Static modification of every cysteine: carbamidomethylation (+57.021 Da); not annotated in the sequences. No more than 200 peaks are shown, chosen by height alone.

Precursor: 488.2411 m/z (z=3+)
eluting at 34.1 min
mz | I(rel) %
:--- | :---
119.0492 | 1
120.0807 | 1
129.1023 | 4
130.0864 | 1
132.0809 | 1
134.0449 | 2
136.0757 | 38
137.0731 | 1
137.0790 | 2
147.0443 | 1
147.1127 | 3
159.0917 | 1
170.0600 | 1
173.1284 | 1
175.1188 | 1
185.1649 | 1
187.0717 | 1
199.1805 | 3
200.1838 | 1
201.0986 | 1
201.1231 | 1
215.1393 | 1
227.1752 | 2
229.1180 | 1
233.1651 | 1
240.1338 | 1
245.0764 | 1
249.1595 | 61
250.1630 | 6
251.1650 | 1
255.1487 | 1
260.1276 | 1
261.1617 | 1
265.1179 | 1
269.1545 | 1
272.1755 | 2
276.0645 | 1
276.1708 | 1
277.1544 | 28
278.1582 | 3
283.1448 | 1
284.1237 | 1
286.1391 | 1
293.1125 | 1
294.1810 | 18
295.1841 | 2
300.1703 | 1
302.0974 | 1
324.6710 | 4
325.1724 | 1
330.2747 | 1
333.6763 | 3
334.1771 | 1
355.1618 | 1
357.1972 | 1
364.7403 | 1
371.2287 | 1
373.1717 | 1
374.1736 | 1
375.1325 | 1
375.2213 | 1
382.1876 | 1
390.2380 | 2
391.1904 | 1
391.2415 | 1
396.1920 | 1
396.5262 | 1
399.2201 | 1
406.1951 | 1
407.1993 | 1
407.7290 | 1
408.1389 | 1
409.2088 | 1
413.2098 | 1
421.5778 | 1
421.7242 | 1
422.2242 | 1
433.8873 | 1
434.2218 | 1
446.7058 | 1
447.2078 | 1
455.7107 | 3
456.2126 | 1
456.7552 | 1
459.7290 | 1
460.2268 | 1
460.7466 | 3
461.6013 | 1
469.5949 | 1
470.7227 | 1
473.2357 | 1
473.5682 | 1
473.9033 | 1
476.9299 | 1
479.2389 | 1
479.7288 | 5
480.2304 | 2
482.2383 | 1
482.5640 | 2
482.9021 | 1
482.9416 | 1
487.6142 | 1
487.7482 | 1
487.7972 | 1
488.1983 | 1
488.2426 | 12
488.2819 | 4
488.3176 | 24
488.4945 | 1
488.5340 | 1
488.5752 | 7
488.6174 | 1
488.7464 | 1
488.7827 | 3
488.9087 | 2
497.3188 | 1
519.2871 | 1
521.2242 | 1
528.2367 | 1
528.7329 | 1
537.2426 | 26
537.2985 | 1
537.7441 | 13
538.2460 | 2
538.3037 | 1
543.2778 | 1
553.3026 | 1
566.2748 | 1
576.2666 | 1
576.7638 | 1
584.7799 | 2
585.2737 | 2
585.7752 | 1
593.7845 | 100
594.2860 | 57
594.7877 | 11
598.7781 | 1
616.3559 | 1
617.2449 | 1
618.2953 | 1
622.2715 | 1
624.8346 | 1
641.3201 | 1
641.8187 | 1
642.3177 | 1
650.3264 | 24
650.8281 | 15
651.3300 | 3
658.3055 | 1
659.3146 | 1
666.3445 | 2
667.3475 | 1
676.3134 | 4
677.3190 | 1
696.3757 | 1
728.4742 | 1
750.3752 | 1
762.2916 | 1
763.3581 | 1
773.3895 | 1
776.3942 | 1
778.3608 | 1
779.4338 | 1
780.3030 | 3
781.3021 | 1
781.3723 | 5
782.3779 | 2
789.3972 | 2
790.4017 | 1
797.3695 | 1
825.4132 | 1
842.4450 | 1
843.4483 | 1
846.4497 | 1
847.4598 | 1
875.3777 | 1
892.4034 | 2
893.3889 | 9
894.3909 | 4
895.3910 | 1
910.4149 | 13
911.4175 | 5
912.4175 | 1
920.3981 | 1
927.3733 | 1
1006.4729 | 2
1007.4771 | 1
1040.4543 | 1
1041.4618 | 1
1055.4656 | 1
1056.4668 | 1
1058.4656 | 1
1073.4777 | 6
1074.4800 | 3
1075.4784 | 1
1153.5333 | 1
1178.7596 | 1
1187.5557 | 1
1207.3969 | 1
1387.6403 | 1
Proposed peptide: YLLYEDEKDFK (99%)
Mods: none; Elemental formula: C69H99N13O22; Calculated monoisotopic mass: 1461.7028 Da; Mass error: -0.9 ppm; Intensity explained: 83%; Cleavages seen: 10 of 10; Observed mass: 1461.701 Da; Order taken from the database: none
Peaks accounted for: 120.0807 -> imm(F), 129.1023 -> y1-H2O, 130.0864 -> y1-NH3, 136.0757 -> imm(Y), 137.0790 -> imm(Y) isotope, 147.1127 -> y1, 199.1805 -> LL-CO internal, 200.1838 -> LL-CO internal isotope, 227.1752 -> LL internal, 245.0764 -> ED internal, 249.1595 -> a2, 250.1630 -> a2 isotope, 251.1650 -> a2 2nd isotope, 265.1179 -> YE-CO internal, 269.1545 -> y4^2+, 276.1708 -> y2-H2O, 277.1544 -> b2, 278.1582 -> b2 isotope, 293.1125 -> YE internal, 294.1810 -> y2, 295.1841 -> y2 isotope, 324.6710 -> y5-H2O^2+, 325.1724 -> y5-H2O^2+ isotope, 333.6763 -> y5^2+, 334.1771 -> y5^2+ isotope, 355.1618 -> DEK-H2O internal, 373.1717 -> DEK internal, 374.1736 -> DEK internal isotope, 382.1876 -> y6-H2O^2+, 390.2380 -> b3, 391.1904 -> y6^2+, 391.2415 -> b3 isotope, 396.1920 -> y9^3+, 396.5262 -> y9^3+ isotope, 406.1951 -> LYE internal, 407.1993 -> LYE internal isotope, 408.1389 -> YED internal, 409.2088 -> y3, 433.8873 -> y10^3+, 434.2218 -> y10^3+ isotope, 446.7058 -> y7-H2O^2+, 447.2078 -> y7-H2O^2+ isotope, 455.7107 -> y7^2+, 456.2126 -> y7^2+ isotope, 482.2383 -> precursor-H2O^3+, 482.5640 -> precursor-NH3^3+, 482.9021 -> precursor-NH3^3+ isotope, 488.1983 -> DEKD internal, 488.2426 -> precursor^3+, 519.2871 -> y4-H2O, 521.2242 -> LYED internal, 528.2367 -> y8-H2O^2+, 528.7329 -> y8-NH3^2+, 537.2426 -> y8^2+, 537.2985 -> y4, 537.7441 -> y8^2+ isotope, 538.2460 -> y8^2+ 2nd isotope, 538.3037 -> y4 isotope, 553.3026 -> b4, 576.2666 -> b9-H2O^2+, 576.7638 -> b9-H2O^2+ isotope, 584.7799 -> y9-H2O^2+, 585.2737 -> b9^2+, 585.7752 -> b9^2+ isotope, 593.7845 -> y9^2+, 594.2860 -> y9^2+ isotope, 594.7877 -> y9^2+ 2nd isotope, 641.3201 -> y10-H2O^2+, 641.8187 -> y10-H2O^2+ isotope, 642.3177 -> y10-H2O^2+ 2nd isotope, 650.3264 -> y10^2+, 650.8281 -> y10^2+ isotope, 651.3300 -> y10^2+ 2nd isotope, 666.3445 -> y5, 667.3475 -> y5 isotope, 763.3581 -> y6-H2O, 781.3723 -> y6, 782.3779 -> y6 isotope, 797.3695 -> b6, 892.4034 -> y7-H2O, 893.3889 -> y7-NH3, 894.3909 -> y7-NH3 isotope, 895.3910 -> y7-NH3 2nd isotope, 910.4149 -> y7, 911.4175 -> y7 isotope, 912.4175 -> y7 2nd isotope, 1055.4656 -> y8-H2O, 1056.4668 -> y8-H2O isotope, 1073.4777 -> y8, 1074.4800 -> y8 isotope, 1075.4784 -> y8 2nd isotope

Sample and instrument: The sample: run type: standard. Fragmentation technique: HCD. Material: synthetic peptides.